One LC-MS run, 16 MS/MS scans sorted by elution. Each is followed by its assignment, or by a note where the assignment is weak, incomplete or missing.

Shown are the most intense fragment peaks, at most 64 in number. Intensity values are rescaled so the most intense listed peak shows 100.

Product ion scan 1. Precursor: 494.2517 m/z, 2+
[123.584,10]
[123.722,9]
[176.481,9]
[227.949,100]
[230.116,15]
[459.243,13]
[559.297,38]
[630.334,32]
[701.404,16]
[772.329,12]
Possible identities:
* GATQAGAAQGR (85%)
Fragment annotation: 230.116 = b3, 559.297 = y6, 630.334 = y7

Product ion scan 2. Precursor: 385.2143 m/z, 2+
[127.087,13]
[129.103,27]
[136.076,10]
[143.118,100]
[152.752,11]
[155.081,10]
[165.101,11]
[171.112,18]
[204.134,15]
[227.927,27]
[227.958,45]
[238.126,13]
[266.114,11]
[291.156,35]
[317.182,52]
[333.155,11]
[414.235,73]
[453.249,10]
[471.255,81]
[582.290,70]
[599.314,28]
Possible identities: none found

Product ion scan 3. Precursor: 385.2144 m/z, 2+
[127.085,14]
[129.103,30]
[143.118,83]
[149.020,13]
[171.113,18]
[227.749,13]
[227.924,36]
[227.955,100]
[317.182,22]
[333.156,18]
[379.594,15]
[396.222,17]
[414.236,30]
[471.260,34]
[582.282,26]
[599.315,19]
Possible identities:
* LGQPQVQ (50%)
Fragment annotation: 143.118 = a2, 171.113 = b2, 396.222 = b4, 471.260 = y4, 582.282 = y5-NH3, 599.315 = y5

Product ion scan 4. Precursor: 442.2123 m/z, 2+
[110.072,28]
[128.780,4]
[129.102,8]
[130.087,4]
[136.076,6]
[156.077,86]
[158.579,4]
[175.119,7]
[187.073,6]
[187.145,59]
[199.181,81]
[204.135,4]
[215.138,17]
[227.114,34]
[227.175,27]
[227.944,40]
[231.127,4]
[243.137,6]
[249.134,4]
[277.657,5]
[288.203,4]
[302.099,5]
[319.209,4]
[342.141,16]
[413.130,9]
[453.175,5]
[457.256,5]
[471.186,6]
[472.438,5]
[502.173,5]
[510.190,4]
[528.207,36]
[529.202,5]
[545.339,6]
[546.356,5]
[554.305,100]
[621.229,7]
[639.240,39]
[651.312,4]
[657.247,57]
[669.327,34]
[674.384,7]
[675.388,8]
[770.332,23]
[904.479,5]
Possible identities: unknown

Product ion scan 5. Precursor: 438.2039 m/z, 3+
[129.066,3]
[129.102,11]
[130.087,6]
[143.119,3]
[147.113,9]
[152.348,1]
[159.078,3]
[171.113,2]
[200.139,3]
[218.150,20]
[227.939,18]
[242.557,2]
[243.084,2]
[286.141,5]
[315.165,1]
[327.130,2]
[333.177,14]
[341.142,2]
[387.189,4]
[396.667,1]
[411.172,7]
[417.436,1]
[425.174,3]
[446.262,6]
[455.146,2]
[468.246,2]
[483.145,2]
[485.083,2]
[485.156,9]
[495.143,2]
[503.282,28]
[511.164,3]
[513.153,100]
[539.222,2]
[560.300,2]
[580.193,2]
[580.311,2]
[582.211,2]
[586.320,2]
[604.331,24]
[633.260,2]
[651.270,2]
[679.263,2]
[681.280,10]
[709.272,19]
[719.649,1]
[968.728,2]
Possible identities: unknown

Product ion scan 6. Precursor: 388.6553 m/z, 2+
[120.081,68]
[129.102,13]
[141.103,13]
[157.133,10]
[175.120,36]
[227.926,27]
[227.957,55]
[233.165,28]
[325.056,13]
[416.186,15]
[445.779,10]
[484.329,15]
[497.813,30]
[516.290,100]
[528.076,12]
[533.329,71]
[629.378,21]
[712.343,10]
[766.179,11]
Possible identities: unknown

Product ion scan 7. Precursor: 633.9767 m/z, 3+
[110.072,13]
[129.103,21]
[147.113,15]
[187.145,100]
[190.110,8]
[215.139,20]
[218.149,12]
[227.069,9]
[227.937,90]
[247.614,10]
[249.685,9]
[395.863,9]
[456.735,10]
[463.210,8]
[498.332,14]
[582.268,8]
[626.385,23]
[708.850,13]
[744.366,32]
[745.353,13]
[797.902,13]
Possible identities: not identified

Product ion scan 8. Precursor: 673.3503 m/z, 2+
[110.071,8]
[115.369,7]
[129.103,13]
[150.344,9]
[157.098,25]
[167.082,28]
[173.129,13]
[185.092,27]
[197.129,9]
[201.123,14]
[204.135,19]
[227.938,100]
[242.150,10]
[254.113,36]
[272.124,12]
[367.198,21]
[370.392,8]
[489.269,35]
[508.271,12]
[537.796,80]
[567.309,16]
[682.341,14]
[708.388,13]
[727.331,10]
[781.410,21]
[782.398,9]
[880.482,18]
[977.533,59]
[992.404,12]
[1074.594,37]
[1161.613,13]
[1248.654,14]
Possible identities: no peptide assigned

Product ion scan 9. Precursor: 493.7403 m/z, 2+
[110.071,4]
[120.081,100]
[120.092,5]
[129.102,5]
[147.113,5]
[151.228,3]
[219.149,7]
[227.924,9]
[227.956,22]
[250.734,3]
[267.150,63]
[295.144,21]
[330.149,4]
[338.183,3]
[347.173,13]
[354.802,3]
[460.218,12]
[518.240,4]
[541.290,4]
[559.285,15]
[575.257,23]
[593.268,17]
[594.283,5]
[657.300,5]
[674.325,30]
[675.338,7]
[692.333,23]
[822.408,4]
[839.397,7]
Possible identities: no reliable match

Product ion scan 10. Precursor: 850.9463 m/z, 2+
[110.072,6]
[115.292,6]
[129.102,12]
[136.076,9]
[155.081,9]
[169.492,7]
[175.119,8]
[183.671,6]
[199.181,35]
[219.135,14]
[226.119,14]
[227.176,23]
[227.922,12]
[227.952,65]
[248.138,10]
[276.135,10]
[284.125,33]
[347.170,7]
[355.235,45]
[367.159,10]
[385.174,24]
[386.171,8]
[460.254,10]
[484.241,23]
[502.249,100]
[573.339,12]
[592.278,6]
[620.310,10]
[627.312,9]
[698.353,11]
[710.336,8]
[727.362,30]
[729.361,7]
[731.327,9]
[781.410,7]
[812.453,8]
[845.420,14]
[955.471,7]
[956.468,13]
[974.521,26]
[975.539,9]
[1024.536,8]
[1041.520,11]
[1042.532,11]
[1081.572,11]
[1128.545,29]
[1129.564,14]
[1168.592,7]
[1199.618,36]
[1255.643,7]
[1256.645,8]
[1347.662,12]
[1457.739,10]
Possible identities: unassigned

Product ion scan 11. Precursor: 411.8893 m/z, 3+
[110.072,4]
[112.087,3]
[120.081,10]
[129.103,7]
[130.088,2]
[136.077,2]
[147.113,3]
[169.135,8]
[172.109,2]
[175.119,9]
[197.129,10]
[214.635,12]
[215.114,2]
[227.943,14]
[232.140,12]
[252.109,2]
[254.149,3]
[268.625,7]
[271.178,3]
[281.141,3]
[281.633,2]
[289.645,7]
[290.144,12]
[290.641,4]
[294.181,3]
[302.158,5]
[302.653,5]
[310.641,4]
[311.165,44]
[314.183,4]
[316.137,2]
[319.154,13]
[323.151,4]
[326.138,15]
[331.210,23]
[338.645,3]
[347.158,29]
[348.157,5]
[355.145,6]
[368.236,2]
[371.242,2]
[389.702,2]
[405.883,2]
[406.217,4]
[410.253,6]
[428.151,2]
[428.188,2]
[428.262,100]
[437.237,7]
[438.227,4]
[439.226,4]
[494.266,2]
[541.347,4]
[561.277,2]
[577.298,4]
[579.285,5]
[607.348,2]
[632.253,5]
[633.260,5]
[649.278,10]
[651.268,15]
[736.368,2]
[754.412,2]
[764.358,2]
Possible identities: unassigned

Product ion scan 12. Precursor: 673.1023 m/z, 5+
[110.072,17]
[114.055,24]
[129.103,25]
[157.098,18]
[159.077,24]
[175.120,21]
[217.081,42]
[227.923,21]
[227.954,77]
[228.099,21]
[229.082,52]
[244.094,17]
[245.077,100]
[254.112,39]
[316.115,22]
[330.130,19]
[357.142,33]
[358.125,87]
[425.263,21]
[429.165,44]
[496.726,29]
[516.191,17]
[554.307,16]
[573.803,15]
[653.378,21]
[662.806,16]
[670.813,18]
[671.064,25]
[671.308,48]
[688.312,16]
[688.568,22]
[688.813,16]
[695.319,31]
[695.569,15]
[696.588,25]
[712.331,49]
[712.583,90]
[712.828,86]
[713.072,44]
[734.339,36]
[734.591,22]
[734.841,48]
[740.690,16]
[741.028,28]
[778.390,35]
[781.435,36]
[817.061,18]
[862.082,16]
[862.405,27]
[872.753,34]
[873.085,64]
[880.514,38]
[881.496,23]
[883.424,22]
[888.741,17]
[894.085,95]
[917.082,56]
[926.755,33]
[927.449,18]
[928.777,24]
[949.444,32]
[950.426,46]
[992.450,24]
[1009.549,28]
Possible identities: unassigned

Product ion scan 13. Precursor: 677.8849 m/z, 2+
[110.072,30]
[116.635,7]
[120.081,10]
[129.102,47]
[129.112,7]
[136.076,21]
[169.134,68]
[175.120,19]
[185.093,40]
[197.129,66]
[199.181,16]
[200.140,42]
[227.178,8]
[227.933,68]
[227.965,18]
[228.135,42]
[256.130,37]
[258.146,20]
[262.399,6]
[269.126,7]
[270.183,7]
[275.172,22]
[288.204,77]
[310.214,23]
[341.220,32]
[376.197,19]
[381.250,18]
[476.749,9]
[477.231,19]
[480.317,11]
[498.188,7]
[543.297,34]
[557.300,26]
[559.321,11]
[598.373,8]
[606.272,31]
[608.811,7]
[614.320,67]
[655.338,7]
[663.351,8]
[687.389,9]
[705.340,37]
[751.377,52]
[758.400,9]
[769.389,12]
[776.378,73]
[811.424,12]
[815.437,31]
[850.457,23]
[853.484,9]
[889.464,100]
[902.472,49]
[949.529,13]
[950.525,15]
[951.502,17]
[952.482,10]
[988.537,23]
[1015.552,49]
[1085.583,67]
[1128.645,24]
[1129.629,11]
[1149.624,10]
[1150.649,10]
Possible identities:
* VGIPVIAVESDQK (99%)
Fragment annotation: 129.102 = a2, 258.146 = y2-NH3, 270.183 = b3, 275.172 = y2, 310.214 = internal IPV, 381.250 = internal PVIA, 477.231 = y4, 480.317 = internal PVIAV, 543.297 = y10++, 606.272 = y5, 705.340 = y6, 776.378 = y7, 889.464 = y8, 988.537 = y9, 1085.583 = y10

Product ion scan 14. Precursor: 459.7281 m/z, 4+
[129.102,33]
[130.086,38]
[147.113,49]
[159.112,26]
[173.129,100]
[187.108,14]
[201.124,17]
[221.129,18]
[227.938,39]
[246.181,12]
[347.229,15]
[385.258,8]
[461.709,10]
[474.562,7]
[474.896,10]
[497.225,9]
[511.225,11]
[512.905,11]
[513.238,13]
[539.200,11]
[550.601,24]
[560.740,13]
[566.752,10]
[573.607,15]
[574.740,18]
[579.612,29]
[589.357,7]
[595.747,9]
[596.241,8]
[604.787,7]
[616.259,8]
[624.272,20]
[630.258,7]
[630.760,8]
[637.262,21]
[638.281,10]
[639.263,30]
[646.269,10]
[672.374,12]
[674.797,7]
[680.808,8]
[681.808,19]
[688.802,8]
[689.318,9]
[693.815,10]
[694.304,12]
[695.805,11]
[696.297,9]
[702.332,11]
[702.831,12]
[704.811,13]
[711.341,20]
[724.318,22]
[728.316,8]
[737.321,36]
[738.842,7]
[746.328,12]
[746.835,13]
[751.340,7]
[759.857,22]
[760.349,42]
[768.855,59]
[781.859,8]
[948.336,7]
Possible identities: no confident match

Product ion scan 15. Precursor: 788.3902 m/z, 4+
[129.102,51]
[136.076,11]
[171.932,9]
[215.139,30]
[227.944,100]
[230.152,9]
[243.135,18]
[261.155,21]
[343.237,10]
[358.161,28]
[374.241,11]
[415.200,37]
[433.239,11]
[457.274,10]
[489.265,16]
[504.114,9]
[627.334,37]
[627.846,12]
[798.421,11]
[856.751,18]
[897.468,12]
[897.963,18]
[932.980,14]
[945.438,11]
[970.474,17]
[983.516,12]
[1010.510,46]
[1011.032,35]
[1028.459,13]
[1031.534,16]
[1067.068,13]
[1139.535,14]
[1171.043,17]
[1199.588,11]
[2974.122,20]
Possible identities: unknown

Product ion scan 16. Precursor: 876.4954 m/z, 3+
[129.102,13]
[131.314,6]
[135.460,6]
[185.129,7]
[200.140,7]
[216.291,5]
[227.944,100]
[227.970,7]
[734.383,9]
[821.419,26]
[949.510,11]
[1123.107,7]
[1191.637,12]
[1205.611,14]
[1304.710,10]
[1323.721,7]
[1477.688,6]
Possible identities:
* IAAKLDVSPISDIIEIKSPDTFVR (90%)
Fragment annotation: 185.129 = b2, 734.383 = y6, 821.419 = y7, 949.510 = y8, 1191.637 = y10, 1304.710 = y11

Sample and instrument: Organisms in this study: Mus musculus and Heterocephalus glaber. The study asks how naked mole-rat hearts handle glycogen under anoxia and whether amylase protein is present in naked mole-rat and mouse organs. Heart, liver and brain homogenates from both species were separated by SDS-PAGE, and bands in the expected amylase size ranges were excised and analysed by proteomics to verify amylase. Sample conditions: extract: in-gel tryptic digest. Digestion enzyme: trypsin. Instrument = Orbitrap Exploris 480; fragmentation = HCD.